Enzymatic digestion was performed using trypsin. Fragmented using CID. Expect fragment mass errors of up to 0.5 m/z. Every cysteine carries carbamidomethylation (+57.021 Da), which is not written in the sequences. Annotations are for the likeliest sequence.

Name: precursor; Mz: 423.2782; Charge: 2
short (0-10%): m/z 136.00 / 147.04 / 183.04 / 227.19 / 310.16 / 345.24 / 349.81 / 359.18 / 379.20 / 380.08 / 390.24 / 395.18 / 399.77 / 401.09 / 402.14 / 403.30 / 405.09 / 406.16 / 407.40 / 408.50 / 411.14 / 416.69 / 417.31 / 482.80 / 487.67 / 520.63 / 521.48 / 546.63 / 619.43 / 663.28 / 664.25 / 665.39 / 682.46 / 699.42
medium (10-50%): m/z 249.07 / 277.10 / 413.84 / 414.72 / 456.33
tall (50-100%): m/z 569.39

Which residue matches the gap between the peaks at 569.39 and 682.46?
Gap of 113.07 observed, consistent with residue mass 113.08 for leucine or isoleucine (L/I).

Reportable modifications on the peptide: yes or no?
No, none.

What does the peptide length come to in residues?
The peptide is 7 residues long.

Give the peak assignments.
y1 at 147.04, a2 at 249.07, b2 at 277.10, b3 at 390.24, prec-H2O^2+ at 414.72, y4 at 456.33, y5 at 569.39, y6-NH3 at 665.39, y6 at 682.46, b6 at 699.42

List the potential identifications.
YLIPVIK, probability 0.99

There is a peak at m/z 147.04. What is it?
For m/z 147.04, the assignment is y1: the last residue (K), charge 1+.

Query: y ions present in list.
y1, y4, y5 and y6.